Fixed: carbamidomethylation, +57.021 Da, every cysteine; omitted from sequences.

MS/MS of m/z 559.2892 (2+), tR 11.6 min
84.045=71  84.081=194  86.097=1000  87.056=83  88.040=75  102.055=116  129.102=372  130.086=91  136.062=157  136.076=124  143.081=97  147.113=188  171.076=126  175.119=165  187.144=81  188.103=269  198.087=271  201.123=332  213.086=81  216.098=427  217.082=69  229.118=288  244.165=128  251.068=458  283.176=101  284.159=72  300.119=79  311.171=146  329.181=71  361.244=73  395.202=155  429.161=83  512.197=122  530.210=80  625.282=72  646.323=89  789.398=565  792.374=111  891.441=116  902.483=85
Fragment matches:
- 147.113: y_1+ +K
- 361.244: y_3+ +TI
- 789.398: y_7+
- 395.202: y_7++
- 902.483: y_8+ +L
- 216.098: b_2+ +NT
- 329.181: b_3+ +L
- 129.102: y_1-H2O+
- 130.086: y_1-NH3+
- 198.087: b_2-H2O+
- 311.171: b_3-H2O+
- 87.056: a_1+
- 188.103: a_2+
- 300.119: internal PSD
- 429.161: internal PSDE
- 530.210: internal PSDET
- 84.045: Imm-E-H2O
- 84.081: Imm-K-NH3
- 86.097: Imm-L/I
- 88.040: Imm-D
- 102.055: Imm-E
Possible sequences:
* NTLPSDETIK [0.90]
Monoisotopic mass: 1116.5663 Da | Bonds covered: 4 of 9 | Order not shown by the fragments: N1-T2, P4-E7, T8-I9

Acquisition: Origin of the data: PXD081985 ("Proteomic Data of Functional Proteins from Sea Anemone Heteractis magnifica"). Experimental condition: organism: Heteractis magnifica; material: tentacle tissue. The enzyme used for digestion was trypsin. Instrument and fragmentation method: Q Exactive, HCD.